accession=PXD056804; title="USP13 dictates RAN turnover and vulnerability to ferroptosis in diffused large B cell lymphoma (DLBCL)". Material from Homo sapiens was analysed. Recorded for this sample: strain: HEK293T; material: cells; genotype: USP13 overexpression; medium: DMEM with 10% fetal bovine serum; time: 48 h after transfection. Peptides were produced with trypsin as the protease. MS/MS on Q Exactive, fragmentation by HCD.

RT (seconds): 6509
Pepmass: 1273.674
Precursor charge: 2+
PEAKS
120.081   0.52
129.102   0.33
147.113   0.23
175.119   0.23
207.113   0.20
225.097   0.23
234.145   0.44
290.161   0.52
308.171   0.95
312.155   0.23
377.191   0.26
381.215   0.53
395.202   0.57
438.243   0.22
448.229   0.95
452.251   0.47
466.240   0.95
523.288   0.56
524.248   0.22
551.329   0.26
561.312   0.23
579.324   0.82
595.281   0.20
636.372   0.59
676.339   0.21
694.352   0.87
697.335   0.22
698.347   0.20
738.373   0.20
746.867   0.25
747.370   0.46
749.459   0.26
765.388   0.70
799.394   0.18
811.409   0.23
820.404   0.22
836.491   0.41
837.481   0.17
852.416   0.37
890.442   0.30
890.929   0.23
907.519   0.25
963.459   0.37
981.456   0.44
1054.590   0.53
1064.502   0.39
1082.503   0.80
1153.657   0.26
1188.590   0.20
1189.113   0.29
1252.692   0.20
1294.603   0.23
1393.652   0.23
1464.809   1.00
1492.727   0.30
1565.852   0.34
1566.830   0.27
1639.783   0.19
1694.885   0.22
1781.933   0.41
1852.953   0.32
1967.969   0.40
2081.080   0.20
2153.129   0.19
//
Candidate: GIHSAIDASQ[Deamidated]TPDVVFASILAAFSK 99%
Modifications: deamidation on Q10 | Calculated monoisotopic mass: 2545.3064 Da | Share of listed intensity explained: 89% | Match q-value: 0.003 | From protein: Adenylate kinase 2, mitochondrial (AK2, P54819) | Protein's organism: Homo sapiens | Neutral mass: 2545.333 Da
Fragment assignments: 120.081 immonium F, 129.102 y1-H2O+, 147.113 y1+, 225.097 internal HS, 234.145 y2+, 290.161 b3-H2O+, 308.171 b3+, 312.155 internal PDV, 377.191 b4-H2O+, 381.215 y3+, 395.202 b4+, 438.243 a5+, 448.229 b5-H2O+, 452.251 y4+, 466.240 b5+, 523.288 y5+, 551.329 a6+, 561.312 b6-H2O+, 579.324 b6+, 636.372 y6+, 676.339 b7-H2O+, 694.352 b7+, 697.335 b14++, 746.867 b15++, 747.370 b8-H2O+, 749.459 y7+, 765.388 b8+, 811.409 b16-H2O++, 820.404 b16++, 836.491 y8+, 852.416 b9+, 890.442 b18-H2O++, 890.929 b18-NH3++, 907.519 y9+, 963.459 b10-H2O+, 981.456 b10+, 1054.590 y10+, 1064.502 b11-H2O+, 1082.503 b11+, 1153.657 y11+, 1188.590 y23++, 1294.603 b13+, 1393.652 b14+, 1464.809 y14+, 1492.727 b15+, 1565.852 y15+, 1639.783 b16+, 1694.885 y16+, 1781.933 y17+, 1852.953 y18+, 1967.969 y19+, 2081.080 y20+